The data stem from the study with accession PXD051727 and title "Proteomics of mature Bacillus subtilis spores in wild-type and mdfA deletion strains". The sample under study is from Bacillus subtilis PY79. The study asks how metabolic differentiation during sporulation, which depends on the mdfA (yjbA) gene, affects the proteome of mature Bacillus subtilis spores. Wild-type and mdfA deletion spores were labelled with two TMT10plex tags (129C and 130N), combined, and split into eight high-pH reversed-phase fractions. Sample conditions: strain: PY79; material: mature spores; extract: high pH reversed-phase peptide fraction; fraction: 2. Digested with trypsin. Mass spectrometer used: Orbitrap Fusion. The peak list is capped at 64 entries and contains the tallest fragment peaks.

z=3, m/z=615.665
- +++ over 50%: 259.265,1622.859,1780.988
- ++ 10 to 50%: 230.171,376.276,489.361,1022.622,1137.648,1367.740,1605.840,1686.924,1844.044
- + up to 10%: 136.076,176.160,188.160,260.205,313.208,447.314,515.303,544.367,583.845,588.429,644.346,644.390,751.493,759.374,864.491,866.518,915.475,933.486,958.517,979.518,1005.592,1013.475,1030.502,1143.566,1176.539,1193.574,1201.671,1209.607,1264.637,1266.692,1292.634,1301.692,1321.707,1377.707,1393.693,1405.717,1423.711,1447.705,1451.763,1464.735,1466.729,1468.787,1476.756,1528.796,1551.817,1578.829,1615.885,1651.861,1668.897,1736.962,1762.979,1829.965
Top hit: (tmt)-M(ox)TTEDRDYVIK(tmt)
P(correct): 99%
Runners-up: none in contention
Modifications: a TMT 6/10/11-plex tag on the N-terminus, oxidation on M1 and a TMT 6/10/11-plex tag on K11; Formula: C74[13C]8H135N17[15N]2O26S; Calculated mass: 1843.9755 Da; Bond coverage: 10 of 10; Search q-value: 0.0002; Precursor neutral mass: 1843.973 Da; Stretches of unproven order: none
Peak identities: immonium Y at 136.076; tag ion at 230.171; y1+ at 376.276; y2+ at 489.361; b3-CH4SO+ at 515.303; y3+ at 588.429; b4-CH4SO+ at 644.346; y4+ at 751.493; b5-CH4SO+ at 759.374; y5+ at 866.518; b6-CH4SO+ at 915.475; y6-NH3+ at 1005.592; y6+ at 1022.622; b7-CH4SO+ at 1030.502; y7+ at 1137.648; y8+ at 1266.692; b9-CH4SO+ at 1292.634; y9+ at 1367.740; b10-CH4SO+ at 1405.717; y10-NH3+ at 1451.763; y10+ at 1468.787